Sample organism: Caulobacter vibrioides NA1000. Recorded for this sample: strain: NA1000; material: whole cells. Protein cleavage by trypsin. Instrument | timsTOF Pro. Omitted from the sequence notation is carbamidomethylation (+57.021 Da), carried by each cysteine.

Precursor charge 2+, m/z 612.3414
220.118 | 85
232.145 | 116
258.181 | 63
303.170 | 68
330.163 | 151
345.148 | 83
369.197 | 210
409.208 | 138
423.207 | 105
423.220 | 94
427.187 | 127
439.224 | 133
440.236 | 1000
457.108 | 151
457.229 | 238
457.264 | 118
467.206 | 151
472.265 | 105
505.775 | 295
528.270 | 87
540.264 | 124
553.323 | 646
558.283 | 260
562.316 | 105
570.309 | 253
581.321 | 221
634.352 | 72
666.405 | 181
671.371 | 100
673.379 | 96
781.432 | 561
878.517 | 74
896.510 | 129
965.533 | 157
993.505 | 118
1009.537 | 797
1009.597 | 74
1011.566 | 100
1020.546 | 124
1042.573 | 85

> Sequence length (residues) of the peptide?
11 residues in total.

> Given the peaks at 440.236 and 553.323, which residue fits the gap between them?
The difference is 113.087, which corresponds to leucine or isoleucine (L/I), residue mass 113.084.

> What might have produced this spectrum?
TLDLDLIAHGR
How sure: 0.99

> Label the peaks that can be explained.
  369.20 y3
  440.24 y4
  553.32 y5
  666.41 y6
  781.43 y7
  1009.54 y9
  330.16 b3
  558.28 b5
  671.37 b6
  423.21 y4-17
  540.26 b5-18
  457.23 internal LDLD

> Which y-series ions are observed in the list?
y3, y4, y5, y6, y7 and y9.

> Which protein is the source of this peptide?
2-amino-4-hydroxy-6-hydroxymethyldihydropteridine pyrophosphokinase (CCNA_01620, A0A0H3C8J4), residues 93 to 103.

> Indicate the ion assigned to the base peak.
The peak at m/z 440.236 is y4: the last 4 residues (AHGR), charge 1+.

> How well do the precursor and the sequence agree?
Theoretical m/z = 612.3408, thus error = +1.0 ppm.